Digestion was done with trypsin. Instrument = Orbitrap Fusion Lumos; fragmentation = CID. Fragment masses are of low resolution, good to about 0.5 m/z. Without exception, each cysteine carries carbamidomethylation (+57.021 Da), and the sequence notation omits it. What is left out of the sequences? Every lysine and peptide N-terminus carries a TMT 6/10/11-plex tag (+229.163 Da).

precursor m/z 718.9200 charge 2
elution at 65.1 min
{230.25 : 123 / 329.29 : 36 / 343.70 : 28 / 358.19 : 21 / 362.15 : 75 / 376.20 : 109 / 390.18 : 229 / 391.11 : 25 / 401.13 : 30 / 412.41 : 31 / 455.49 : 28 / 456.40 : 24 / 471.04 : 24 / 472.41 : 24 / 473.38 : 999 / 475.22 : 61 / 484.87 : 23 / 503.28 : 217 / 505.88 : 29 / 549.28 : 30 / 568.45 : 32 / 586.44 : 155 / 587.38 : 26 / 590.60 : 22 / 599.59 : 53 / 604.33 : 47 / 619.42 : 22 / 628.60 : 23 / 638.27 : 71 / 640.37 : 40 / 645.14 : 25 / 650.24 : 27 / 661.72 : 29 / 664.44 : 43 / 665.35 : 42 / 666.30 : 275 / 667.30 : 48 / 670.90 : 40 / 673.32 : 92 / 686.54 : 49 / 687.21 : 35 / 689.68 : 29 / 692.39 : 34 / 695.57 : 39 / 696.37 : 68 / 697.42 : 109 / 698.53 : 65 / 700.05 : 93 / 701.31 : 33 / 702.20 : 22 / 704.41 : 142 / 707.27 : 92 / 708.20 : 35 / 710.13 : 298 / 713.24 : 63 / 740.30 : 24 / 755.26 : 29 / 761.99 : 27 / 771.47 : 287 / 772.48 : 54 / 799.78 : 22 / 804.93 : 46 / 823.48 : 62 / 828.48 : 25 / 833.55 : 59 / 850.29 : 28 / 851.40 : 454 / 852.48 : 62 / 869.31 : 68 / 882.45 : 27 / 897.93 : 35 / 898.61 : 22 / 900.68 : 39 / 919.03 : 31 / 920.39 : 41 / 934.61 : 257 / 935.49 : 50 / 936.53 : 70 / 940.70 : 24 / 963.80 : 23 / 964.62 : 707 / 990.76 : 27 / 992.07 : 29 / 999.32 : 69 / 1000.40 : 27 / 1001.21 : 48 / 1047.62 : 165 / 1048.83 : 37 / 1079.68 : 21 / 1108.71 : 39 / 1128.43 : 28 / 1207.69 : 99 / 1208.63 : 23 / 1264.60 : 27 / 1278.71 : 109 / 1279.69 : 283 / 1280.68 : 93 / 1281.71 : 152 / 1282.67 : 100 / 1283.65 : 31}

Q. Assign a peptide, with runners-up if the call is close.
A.
- CLYGQLPK (0.99)

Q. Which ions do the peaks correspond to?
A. {"a(1)": 362.15, "y(1)": 376.20, "b(1)": 390.18, "b(1) isotope": 391.11, "y(2)": 473.38, "a(2)": 475.22, "b(2)": 503.28, "y(3)": 586.44, "y(3) isotope": 587.38, "a(3)": 638.27, "b(3)": 666.30, "b(3) isotope": 667.30, "y(4)-NH3": 697.42, "prec-H2O++": 710.13, "y(5)": 771.47, "y(5) isotope": 772.48, "b(5)": 851.40, "b(5) isotope": 852.48, "y(6)": 934.61, "y(6) isotope": 935.49, "a(6)": 936.53, "b(6)": 964.62, "y(7)": 1047.62}

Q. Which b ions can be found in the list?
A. b1, b2, b3, b5 and b6.

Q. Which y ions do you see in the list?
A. y1, y2, y3, y5, y6 and y7.

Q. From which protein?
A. Glutathione S-transferase P (GSTP1, P09211), residues 48 to 55.

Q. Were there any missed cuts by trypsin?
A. No missed cleavages.